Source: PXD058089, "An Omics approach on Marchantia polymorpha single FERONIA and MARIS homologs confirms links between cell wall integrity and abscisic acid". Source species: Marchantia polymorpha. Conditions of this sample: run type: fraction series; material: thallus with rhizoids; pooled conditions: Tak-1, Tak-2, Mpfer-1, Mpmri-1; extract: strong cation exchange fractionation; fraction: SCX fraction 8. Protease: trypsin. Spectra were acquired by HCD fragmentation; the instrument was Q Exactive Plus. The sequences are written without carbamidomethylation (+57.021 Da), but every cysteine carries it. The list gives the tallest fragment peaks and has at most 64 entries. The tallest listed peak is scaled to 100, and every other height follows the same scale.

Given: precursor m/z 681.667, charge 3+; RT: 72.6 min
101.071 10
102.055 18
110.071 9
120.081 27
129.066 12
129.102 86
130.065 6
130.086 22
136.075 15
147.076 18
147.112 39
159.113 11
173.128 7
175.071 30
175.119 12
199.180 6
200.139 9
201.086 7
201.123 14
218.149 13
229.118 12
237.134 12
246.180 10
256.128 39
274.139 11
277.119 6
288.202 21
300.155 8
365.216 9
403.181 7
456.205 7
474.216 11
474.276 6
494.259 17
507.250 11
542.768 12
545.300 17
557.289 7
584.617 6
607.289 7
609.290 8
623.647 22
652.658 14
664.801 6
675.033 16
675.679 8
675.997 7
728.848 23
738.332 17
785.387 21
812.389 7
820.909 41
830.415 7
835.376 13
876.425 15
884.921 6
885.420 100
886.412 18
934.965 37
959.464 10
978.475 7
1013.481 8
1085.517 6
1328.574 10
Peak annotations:
  147.11 y1 +K
  218.15 y2 +A
  365.22 y3 +F
  494.26 y4 +E
  609.29 y5 +D
  738.33 y6 +E
  1013.48 y8 +KF
  507.25 y8++
  542.77 y9++ +A
  607.29 y10++ +E
  664.80 y11++ +D
  728.85 y12++ +K
  785.39 y13++ +L
  820.91 y14++ +A
  885.42 y15++ +E
  934.97 y16++ +V
  623.65 y16+++
  978.48 y17++ +S
  652.66 y17+++
  175.07 b2 +SS
  274.14 b3 +V
  403.18 b4 +E
  474.22 b5 +A
  830.42 b8 +LKD
  959.46 b9 +E
  129.10 y1-H2O
  130.09 y1-NH3
  200.14 y2-H2O
  201.12 y2-NH3
  812.39 y14-NH3++
  876.43 y15-H2O++
  256.13 b3-H2O
  456.21 b5-H2O
  147.08 a2
  676.00 precursor-NH3+++
  201.09 int(EA)
  229.12 int(VE)
  277.12 int(FE)
  300.16 int(VEA)
  102.06 imm. E
  120.08 imm. F
Likeliest peptide: SSVEALKDEAKFEDEFAK, very high
PTMs: none; Calculated mass: 2041.9844 Da; Intensity explained: 77%; Cleavages seen: 16 of 17; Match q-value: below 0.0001; Source protein: Peroxidase (AXG93_4698s1150, A0A176VKJ0); Protein positions: 279-296; Species: Marchantia polymorpha; Stretches of unproven order: K11-F12